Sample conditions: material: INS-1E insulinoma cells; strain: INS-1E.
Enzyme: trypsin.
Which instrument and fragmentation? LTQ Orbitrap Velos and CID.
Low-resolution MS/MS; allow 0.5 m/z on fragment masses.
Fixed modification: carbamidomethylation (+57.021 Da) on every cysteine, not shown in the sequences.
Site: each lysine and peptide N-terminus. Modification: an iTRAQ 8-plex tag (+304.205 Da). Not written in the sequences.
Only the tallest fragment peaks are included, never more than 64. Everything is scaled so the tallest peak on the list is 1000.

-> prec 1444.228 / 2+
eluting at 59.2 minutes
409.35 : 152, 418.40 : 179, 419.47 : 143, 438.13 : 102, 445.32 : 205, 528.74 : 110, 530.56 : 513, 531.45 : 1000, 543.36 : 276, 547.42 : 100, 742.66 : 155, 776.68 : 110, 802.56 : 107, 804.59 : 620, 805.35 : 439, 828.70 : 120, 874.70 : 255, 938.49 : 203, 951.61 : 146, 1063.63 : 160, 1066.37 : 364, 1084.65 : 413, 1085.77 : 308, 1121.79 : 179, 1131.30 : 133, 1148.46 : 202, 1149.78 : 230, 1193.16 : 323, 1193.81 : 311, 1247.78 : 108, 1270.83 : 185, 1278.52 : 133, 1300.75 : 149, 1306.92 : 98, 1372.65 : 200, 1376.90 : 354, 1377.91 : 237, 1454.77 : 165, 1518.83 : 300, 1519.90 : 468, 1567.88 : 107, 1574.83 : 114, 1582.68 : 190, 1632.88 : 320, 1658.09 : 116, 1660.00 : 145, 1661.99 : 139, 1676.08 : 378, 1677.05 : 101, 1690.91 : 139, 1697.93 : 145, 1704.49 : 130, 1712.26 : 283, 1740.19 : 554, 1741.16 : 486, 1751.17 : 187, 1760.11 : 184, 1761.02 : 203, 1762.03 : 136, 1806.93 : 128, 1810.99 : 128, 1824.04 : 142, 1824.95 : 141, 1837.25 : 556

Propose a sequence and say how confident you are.
LISGEFIGALAM(+15.99)SEPNAGSDVVSM(+15.99)R (high, 99%)

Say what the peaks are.
409.35: y3 | 1148.46: y11 | 1582.68: y15 | 1824.04: y18 | 418.40: b1 | 531.45: b2 | 804.59: b5 | 951.61: b6 | 1121.79: b8 | 1376.90: b11 | 1740.19: b14 | 1837.25: b15 | 1806.93: y18-NH3 | 776.68: a5 | 1377.91: b11 isotope | 1741.16: b14 isotope | 1824.95: y18 isotope

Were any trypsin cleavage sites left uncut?
No missed sites.

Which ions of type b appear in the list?
b1, b2, b5, b6, b8, b11, b14 and b15.

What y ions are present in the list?
y3, y11, y15 and y18.

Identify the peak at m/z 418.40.
m/z 418.40 is b1: the first residue (L), charge 1+.